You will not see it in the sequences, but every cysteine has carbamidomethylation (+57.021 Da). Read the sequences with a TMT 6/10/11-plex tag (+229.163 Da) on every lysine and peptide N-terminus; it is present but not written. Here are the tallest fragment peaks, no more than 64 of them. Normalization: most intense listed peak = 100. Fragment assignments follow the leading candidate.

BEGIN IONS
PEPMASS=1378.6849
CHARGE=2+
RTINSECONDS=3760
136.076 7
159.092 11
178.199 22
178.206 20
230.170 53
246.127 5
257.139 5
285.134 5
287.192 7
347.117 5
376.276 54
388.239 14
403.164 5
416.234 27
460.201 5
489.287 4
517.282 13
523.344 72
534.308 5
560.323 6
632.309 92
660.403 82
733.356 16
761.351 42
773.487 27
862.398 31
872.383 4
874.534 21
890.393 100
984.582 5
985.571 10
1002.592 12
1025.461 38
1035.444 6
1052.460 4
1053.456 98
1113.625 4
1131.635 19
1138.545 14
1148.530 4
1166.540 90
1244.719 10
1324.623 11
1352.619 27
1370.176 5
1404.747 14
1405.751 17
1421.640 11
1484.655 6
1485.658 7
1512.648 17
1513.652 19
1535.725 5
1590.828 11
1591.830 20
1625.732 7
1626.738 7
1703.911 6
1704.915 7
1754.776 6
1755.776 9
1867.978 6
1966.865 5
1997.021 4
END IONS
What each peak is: 376.276 y1 +K; 523.344 y2 +F; 660.403 y3 +H; 773.487 y4 +L; 874.534 y5 +T; 1002.592 y6 +Q; 1131.635 y7 +E; 1244.719 y8 +I; 1404.747 y9 +C; 1590.828 y10 +W; 1703.911 y11 +L; 287.192 b1 +G; 416.234 b2 +E; 517.282 b3 +T; 632.309 b4 +D; 761.351 b5 +E; 890.393 b6 +E; 1053.456 b7 +Y; 1166.540 b8 +L; 1352.619 b9 +W; 1512.648 b10 +C; 1625.732 b11 +I; 1754.776 b12 +E; 984.582 y6-H2O; 985.571 y6-NH3; 1113.625 y7-H2O; 872.383 b6-H2O; 1035.444 b7-H2O; 1148.530 b8-H2O; 1966.865 b14-NH3; 388.239 a2; 489.287 a3; 733.356 a5; 862.398 a6; 1025.461 a7; 1138.545 a8; 1324.623 a9; 1484.655 a10; 1370.176 precursor-NH3++; 257.139 internal-HF-CO; 285.134 internal-HF; 347.117 internal-WC; 403.164 internal-CIE; 460.201 internal-LWC; 136.076 immonium Y; 159.092 immonium W; 230.170 cleaved tag; 1405.751 y9 iso1; 1485.658 a10 iso1; 1513.652 b10 iso1; 1591.830 y10 iso1; 1626.738 b11 iso1; 1704.915 y11 iso1; 1755.776 b12 iso1
Proposed sequence: GETDEEYLWCIEQTLHFK, almost certain
Modified residues: only the fixed ones; Molecular formula: C119[13C]8H188N26[15N]2O38S; Bond coverage: 17 of 17; Order not fixed by the main ion series: none

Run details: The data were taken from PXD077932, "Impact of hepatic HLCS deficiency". The analysed material came from Mus musculus. The sample: run type: fraction series; material: liver; genotype: Hlcs floxed; time: 24 h fasted; tmt mix: eGFP-injected control and iCre-injected Hlcs liver knockout; fraction: 1. Proteins were proteolysed with trypsin. The mass spectrometer used was Orbitrap Fusion Lumos, with HCD as the fragmentation method.